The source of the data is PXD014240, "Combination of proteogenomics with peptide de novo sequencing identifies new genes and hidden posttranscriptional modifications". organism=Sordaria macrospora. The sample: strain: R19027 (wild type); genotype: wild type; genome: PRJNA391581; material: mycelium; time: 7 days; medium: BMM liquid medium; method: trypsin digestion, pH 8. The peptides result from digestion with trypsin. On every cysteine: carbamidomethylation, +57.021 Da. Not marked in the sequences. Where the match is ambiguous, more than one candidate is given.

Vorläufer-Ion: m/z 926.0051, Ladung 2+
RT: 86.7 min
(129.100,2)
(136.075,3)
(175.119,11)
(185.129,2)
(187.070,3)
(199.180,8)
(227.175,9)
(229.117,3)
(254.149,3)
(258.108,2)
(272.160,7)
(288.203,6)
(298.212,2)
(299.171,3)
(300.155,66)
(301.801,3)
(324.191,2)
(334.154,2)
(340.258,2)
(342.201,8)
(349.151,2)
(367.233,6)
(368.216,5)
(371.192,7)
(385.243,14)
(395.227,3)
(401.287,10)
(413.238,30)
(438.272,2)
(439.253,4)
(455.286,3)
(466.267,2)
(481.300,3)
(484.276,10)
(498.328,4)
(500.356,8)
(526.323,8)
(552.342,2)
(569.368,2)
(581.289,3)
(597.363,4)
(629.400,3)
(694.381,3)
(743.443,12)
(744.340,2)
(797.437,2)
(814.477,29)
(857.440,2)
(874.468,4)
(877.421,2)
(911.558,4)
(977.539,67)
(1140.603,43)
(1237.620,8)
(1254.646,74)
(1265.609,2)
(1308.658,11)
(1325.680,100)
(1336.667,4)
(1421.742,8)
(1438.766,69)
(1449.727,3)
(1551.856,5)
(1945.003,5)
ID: ADLILANYYANEVLLR
Chance of being right: 99%
Modifications: none; Chemical formula: C85H135N21O25; Precursor mass error: +1.0 ppm; Intensity explained: 89%; Protein's organism: Sordaria macrospora; Measured neutral mass: 1849.996 Da; Cleavage: one end was not made by the enzyme
Peak assignments:
1325.680: y11
1254.646: y10
1438.766: y12
977.539: y8
300.155: b3
1140.603: y9
413.238: b4
814.477: y7
385.243: a4
743.443: y6
1308.658: y11-NH3
175.119: y1
401.287: y3
227.175: int(LI)
199.180: int(LI-CO)
500.356: y4
342.201: int(DLI)
526.323: b5
1421.742: y12-NH3
1237.620: y10-NH3
272.160: a3
288.203: y2
1551.856: y13
874.468: b8
498.328: a5
597.363: b6
229.117: int(DL)
187.070: b2
629.400: y5
136.075: immonium Y
299.171: int(LAN)
455.286: int(DLIL)
694.381: b7-NH3
395.227: b4-H2O
185.129: int(LA)
340.258: int(LIL)
298.212: int(ILA)
569.368: a6
349.151: int(ANY)
857.440: b8-NH3